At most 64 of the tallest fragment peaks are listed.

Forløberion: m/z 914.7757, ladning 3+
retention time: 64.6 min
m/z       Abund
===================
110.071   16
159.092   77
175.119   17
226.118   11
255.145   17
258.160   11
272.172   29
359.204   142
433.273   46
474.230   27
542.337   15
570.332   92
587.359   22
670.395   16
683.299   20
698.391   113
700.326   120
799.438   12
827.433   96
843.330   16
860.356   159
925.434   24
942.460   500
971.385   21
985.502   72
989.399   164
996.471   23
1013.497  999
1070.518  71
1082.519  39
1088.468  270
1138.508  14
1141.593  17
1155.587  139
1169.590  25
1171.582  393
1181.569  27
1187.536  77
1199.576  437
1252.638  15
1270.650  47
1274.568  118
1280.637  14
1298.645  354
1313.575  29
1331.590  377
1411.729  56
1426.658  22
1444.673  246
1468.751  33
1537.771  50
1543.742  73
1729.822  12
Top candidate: [+304.2071]-QHQEDAWVIGSVVEC[+57.0215]PEDSPR, probability 99%
Mods: a TMTpro tag on the N-terminus and carbamidomethylation on C15
Chemical formula: C111[13C]7H181N31[15N]2O40S
Mass error: +0.5 ppm
Intensity explained: 95%
Bond coverage: 20 of 20
Species: Rattus norvegicus
Identified fragments:
  175.119 y1
  272.172 y2
  359.204 y3
  474.230 y4
  700.326 y6
  860.356 y7
  989.399 y8
  1088.468 y9
  1187.536 y10
  1274.568 y11
  1331.590 y12
  1444.673 y13
  1543.742 y14
  1729.822 y15
  433.273 b1
  570.332 b2
  698.391 b3
  827.433 b4
  942.460 b5
  1013.497 b6
  1199.576 b7
  1298.645 b8
  1411.729 b9
  1468.751 b10
  1070.518 b16^2+
  255.145 y2-17
  683.299 y6-17
  843.330 y7-17
  971.385 y8-18
  1313.575 y12-18
  1426.658 y13-18
  925.434 b5-17
  996.471 b6-17
  1181.569 b7-18
  1280.637 b8-18
  1537.771 b11-18
  542.337 a2
  670.395 a3
  799.438 a4
  985.502 a6
  1171.582 a7
  1270.650 a8
  110.071 Imm-H
  159.092 Imm-W

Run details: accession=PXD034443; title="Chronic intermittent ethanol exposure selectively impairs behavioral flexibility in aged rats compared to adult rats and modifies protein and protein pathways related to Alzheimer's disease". Sample species: Rattus norvegicus. Recorded for this sample: material: hippocampus; time: aged (70 weeks old at start); tmt mix: ethanol gavage and water gavage rats; fraction: 12. Protein digestion was performed with trypsin. Recorded on Q Exactive HF.